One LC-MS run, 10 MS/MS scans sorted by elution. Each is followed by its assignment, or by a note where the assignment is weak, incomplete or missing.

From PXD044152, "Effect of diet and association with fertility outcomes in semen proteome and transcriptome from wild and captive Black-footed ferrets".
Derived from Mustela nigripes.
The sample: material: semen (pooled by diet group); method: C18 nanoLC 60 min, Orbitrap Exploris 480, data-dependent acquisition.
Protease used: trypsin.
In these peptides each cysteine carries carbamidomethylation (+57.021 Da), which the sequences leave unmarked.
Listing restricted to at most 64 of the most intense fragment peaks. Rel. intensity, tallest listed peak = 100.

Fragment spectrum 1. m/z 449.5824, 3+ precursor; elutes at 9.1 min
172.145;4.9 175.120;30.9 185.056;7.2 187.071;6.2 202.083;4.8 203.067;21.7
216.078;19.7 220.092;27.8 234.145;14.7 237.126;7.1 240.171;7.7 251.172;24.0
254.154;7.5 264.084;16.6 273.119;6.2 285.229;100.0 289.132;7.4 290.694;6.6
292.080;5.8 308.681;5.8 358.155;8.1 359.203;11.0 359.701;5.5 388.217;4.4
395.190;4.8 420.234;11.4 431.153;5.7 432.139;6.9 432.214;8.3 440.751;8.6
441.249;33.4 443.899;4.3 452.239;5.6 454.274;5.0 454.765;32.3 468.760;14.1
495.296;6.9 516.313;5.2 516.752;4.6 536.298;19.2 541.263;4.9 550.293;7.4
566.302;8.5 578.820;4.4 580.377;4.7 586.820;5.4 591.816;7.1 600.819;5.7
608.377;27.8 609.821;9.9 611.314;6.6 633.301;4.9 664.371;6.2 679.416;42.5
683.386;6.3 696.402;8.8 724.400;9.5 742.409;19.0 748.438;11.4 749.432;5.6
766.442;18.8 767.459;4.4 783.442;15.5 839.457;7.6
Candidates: unidentified
Measured neutral mass: 1345.725 Da

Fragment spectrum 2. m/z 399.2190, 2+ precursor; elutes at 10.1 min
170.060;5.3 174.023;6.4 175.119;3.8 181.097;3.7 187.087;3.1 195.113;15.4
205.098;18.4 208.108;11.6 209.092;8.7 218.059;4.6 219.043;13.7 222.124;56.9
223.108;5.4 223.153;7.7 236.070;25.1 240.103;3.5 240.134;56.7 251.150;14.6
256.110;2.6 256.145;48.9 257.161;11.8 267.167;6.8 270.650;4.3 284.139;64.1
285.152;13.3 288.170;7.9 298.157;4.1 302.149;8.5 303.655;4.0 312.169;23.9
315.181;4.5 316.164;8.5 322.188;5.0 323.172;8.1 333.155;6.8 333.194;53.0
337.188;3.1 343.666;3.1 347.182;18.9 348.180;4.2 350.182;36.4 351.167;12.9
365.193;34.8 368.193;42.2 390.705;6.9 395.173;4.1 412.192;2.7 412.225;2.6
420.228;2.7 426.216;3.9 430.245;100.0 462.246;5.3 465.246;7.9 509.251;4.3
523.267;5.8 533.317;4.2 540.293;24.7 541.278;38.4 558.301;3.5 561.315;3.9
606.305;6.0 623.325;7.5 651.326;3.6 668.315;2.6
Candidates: no reliable match
Measured neutral mass: 796.423 Da

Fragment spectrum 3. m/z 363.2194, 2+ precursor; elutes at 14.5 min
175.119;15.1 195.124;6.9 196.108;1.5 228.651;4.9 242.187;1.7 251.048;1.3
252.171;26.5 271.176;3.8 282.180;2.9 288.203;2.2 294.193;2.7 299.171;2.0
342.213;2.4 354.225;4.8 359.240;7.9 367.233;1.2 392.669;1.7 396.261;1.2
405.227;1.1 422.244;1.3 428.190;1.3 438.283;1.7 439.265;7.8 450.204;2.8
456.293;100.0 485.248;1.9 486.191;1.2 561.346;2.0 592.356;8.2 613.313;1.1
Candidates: unassigned
Measured neutral mass: 724.424 Da

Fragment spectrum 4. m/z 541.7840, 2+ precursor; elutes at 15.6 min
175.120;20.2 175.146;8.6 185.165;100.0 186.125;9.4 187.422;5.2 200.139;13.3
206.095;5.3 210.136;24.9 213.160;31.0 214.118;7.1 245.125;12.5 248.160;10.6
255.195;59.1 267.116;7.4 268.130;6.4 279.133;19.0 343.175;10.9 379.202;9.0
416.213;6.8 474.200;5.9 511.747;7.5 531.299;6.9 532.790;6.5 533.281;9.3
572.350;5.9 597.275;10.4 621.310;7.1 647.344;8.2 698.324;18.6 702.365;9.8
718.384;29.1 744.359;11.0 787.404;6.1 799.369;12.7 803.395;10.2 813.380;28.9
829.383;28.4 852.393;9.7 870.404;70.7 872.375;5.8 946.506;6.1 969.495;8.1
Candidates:
- LVATTSMMTK 95%
Formula: C45H83N11O15S2; Measured neutral mass: 1081.553 Da
Peak assignments:
| m/z | ion |
|---|---|
| 185.165 | a2 |
| 213.160 | b2 |
| 248.160 | y2 |
| 379.202 | y3 |
| 597.275 | y5 |
| 698.324 | y6 |
| 799.369 | y7 |
| 852.393 | y8-H2O |
| 870.404 | y8 |

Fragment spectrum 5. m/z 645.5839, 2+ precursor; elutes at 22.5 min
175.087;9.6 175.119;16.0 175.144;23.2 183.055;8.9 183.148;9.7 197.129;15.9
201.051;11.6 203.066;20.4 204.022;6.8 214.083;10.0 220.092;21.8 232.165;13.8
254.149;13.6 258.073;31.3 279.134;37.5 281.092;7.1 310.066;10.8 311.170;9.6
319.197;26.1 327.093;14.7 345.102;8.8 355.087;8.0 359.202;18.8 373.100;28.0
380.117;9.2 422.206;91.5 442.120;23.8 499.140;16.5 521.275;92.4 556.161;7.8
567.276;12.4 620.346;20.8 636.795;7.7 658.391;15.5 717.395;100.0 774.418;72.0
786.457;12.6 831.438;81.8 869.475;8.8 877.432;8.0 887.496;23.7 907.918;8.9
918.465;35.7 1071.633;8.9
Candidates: no reliable match
Measured neutral mass: 1289.153 Da

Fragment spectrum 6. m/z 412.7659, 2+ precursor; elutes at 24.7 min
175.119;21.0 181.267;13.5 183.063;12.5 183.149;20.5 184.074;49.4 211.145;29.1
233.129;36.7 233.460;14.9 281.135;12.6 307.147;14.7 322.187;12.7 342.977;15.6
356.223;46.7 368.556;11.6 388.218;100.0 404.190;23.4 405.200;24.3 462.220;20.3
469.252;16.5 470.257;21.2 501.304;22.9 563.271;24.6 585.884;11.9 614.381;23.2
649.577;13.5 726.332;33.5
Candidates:
- LPLIPGSK 85%
Formula: C39H69N9O10; Measured neutral mass: 823.517 Da
Peak assignments:
| m/z | ion |
|---|---|
| 183.149 | a2 |
| 211.145 | b2 |
| 356.223 | y7 2+ |
| 388.218 | y4 |
| 501.304 | y5 |
| 614.381 | y6 |

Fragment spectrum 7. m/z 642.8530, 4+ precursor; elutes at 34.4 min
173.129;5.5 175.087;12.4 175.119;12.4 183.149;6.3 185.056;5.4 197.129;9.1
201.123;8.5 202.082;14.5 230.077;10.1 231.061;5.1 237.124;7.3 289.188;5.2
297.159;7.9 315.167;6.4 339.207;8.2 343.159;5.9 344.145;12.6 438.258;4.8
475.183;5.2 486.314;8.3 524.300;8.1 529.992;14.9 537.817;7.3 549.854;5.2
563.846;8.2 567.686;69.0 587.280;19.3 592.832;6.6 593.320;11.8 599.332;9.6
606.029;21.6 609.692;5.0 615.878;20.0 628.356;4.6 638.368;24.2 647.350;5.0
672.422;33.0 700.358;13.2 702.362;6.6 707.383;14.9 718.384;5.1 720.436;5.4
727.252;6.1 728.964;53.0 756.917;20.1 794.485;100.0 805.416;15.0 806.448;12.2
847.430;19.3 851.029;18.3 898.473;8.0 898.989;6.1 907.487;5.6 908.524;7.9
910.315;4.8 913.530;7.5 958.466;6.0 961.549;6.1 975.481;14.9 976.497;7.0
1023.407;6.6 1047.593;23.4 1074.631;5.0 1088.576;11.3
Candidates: no reliable match
Measured neutral mass: 2567.383 Da

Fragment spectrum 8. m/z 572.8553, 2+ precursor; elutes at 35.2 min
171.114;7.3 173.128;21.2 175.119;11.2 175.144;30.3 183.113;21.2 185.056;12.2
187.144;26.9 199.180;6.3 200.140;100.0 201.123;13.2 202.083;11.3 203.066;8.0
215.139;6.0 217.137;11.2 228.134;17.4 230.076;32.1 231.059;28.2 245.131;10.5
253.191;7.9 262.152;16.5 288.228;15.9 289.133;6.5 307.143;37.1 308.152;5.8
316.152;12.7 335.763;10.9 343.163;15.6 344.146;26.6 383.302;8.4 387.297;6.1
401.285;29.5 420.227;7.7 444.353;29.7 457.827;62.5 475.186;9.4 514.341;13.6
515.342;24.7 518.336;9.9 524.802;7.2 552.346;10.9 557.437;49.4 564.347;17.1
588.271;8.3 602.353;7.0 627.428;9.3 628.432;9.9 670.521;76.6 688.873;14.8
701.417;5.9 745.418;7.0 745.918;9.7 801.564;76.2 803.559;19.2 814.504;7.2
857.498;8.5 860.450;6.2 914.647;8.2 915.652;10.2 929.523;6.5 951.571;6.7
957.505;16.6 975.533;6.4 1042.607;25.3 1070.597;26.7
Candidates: no confident match
Measured neutral mass: 1143.696 Da

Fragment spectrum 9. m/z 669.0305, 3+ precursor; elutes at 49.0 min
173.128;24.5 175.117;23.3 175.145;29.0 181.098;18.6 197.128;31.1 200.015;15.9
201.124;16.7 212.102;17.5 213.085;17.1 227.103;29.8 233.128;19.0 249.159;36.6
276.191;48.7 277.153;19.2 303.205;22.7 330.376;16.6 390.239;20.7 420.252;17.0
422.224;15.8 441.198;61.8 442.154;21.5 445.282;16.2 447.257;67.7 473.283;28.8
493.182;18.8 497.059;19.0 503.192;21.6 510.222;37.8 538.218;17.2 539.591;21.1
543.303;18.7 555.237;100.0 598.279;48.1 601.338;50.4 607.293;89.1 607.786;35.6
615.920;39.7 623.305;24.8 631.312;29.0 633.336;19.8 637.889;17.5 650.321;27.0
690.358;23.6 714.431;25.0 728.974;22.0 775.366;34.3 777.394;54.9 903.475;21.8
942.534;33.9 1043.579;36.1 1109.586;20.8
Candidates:
- LYIVMEAAATDLLQAVQR 90%
Formula: C89H149N23O27S; Measured neutral mass: 2004.070 Da
Peak assignments:
| m/z | ion |
|---|---|
| 175.117 | y1 |
| 249.159 | a2 |
| 277.153 | b2 |
| 390.239 | b3 |
| 473.283 | y4 |
| 601.338 | y5 |
| 714.431 | y6 |
| 942.534 | y8 |
| 1043.579 | y9 |

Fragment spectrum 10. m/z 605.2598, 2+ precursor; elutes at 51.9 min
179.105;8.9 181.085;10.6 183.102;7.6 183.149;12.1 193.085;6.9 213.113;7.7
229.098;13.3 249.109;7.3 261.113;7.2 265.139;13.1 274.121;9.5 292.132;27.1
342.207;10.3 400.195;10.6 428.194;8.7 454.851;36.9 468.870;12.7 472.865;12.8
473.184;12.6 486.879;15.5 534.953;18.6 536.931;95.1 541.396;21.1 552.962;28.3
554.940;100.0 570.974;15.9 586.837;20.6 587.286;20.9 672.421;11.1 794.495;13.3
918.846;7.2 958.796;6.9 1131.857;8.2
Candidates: no reliable match
Measured neutral mass: 1208.505 Da